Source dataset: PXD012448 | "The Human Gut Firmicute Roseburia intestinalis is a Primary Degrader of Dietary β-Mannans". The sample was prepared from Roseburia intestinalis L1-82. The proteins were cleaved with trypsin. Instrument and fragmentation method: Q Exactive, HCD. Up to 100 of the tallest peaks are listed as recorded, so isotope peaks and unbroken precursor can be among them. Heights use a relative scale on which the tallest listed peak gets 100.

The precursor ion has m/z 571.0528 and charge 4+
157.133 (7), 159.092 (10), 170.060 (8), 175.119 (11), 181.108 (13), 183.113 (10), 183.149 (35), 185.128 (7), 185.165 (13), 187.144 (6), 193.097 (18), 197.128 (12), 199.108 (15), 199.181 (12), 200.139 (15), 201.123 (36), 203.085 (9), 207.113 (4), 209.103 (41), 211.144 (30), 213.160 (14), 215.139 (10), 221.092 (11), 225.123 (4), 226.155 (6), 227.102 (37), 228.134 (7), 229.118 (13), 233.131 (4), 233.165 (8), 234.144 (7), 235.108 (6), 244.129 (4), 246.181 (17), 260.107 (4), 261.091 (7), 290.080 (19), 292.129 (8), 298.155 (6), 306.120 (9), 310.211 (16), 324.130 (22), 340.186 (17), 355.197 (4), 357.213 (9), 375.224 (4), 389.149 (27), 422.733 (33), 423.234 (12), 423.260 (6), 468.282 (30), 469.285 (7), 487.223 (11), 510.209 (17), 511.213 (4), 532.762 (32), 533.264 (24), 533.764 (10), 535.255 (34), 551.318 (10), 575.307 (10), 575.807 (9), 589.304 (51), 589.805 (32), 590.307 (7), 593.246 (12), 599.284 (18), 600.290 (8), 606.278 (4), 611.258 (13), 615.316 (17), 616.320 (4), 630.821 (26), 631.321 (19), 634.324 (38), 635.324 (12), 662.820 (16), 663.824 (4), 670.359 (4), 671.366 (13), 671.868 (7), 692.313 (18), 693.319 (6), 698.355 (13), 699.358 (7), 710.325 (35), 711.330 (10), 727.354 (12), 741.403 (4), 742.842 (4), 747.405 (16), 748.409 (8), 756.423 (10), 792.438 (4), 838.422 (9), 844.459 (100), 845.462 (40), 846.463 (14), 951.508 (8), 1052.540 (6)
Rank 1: HADWTVKPEIM(+15.99)IPLVC(+57.02)EVK (confident)
Mods: oxidation on M11 and carbamidomethylation on C16
Elemental formula: C103H165N25O29S2
Backbone bonds with an ion: 15 of 18
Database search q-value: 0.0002
Source protein: Pyruvate, phosphate dikinase (ppdK, A0AAQ2UFV3)
Protein positions: 698-716
Precursor neutral mass: 2280.182 Da
Stretches of unproven order: H1-A2, P8-E9, V18-K19
Fragment ions:
| m/z | ion |
|---|---|
| 246.181 | y2 |
| 375.224 | y3 |
| 535.255 | y4 |
| 634.324 | y5 |
| 747.405 | y6 |
| 844.459 | y7 |
| 422.733 | y7++ |
| 209.103 | b2 |
| 324.130 | b3 |
| 510.209 | b4 |
| 611.258 | b5 |
| 710.325 | b6 |
| 838.422 | b7 |
| 532.762 | b9++ |
| 589.304 | b10++ |
| 662.820 | b11++ |
| 357.213 | y3-H2O |
| 306.120 | b3-H2O |
| 593.246 | b5-H2O |
| 692.313 | b6-H2O |
| 181.108 | a2 |
| 183.113 | internal TV-H2O |
| 183.149 | internal IP-CO |
| 185.165 | internal LV-CO |
| 199.108 | internal PE-CO |
| 201.123 | internal TV |
| 211.144 | internal IP |
| 213.160 | internal LV |
| 226.155 | internal KP |
| 227.102 | internal PE |
| 229.118 | internal EV |
| 260.107 | internal VC(+57.02) |
| 290.080 | internal C(+57.02)E |
| 310.211 | internal PLV |
| 340.186 | internal PEI |
| 355.197 | internal KPE |
| 389.149 | internal VC(+57.02)E |
| 468.282 | internal KPEI |
| 487.223 | internal PEIM(+15.99) |
| 599.284 | internal PLVC(+57.02)E |
| 698.355 | internal PLVC(+57.02)EV |
| 159.092 | Imm-W |
| 423.234 | y7++ iso1 |
| 469.285 | internal KPEI iso1 |
| 511.213 | b4 iso1 |
| 533.264 | b9++ iso1 |
| 533.764 | b9++ iso2 |
| 589.805 | b10++ iso1 |
| 590.307 | b10++ iso2 |
| 600.290 | internal PLVC(+57.02)E iso1 |
| 635.324 | y5 iso1 |
| 693.319 | b6-H2O iso1 |
| 699.358 | internal PLVC(+57.02)EV iso1 |
| 711.330 | b6 iso1 |
| 748.409 | y6 iso1 |
| 845.462 | y7 iso1 |
| 846.463 | y7 iso2 |